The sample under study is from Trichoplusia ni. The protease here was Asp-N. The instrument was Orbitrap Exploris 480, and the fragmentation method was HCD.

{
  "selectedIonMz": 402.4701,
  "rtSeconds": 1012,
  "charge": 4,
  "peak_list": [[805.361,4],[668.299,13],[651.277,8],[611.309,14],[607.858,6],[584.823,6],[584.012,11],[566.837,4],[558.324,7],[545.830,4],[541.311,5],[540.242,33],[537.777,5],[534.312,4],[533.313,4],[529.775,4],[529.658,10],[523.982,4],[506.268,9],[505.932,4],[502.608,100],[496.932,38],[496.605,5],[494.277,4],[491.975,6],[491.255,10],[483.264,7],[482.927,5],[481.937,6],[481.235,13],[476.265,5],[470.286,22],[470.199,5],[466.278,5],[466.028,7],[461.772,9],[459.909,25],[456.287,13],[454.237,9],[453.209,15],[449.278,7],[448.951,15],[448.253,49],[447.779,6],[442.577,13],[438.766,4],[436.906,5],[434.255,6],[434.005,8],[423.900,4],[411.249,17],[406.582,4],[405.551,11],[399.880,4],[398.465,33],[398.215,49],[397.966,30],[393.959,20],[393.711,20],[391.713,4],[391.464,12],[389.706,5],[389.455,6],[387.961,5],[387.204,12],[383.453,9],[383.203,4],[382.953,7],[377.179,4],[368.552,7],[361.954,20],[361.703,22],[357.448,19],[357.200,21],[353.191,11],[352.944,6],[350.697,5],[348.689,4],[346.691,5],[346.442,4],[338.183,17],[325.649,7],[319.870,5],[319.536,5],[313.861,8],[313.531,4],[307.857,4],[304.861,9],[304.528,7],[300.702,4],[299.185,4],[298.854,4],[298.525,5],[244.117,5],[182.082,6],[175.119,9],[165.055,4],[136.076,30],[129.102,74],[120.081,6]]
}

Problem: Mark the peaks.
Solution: y1 +Y 182.082, y2 +R 338.183, y3 +D 453.209, y4 +S 540.242, y5 +Q 668.299, y6 +H 805.361, y7^2 +R 481.235, y8^2 +I 537.777, y9^2 +F 611.309, y10^3 +R 459.909, y11^3 +K 502.608, b4 533.313, b7^2 +IRH 470.286, b7^3 313.861, b8^2 +Q 534.312, b10^3 +SD 423.900, y5-NH3 651.277, y5-H2O^2 325.649, b7-NH3^2 461.772, prec-H2O^4 397.966, prec-NH3^4 398.215, F immonium 120.081, Y immonium 136.076, prec-NH3^4+i 398.465

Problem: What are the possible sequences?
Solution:
1) TKRFIRHQSDRY (0.99)